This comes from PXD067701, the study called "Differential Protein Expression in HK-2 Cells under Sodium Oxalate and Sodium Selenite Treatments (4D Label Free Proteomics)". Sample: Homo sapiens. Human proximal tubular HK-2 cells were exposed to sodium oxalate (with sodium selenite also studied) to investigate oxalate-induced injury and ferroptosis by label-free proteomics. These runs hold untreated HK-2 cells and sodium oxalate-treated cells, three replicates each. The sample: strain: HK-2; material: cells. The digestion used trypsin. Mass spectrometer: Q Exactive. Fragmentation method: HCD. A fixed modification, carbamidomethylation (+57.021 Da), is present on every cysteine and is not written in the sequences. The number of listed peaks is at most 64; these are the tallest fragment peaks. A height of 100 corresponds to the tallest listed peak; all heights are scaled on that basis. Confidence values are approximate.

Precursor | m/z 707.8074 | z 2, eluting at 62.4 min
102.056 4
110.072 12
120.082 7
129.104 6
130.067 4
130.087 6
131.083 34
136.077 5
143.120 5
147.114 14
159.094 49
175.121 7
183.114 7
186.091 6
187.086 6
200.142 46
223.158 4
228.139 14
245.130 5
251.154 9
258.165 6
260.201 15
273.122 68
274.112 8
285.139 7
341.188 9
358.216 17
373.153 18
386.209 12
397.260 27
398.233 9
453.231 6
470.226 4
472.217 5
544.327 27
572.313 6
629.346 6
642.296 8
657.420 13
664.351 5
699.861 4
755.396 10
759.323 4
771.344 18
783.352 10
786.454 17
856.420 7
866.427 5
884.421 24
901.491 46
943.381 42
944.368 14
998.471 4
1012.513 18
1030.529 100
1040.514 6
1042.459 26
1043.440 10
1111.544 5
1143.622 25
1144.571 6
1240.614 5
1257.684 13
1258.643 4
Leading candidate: DAWVCTNDMFR
ID confidence: 99%
Modifications: only the fixed ones; Molecular formula: C60H87N17O19S2; Precursor mass error: +13.9 ppm; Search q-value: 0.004; Taxon: Homo sapiens; Observed mass: 1413.600 Da; Termini: one end was not made by the enzyme; Order taken from the database: D1-W3, T6-D8, M9-F10
Peak annotations: {"159.09": "Imm-W", "943.38": "y7", "1042.46": "y8", "373.15": "b3", "944.37": "b8-H2O", "783.35": "y6", "175.12": "y1", "120.08": "Imm-F", "453.23": "y3", "472.22": "b4"}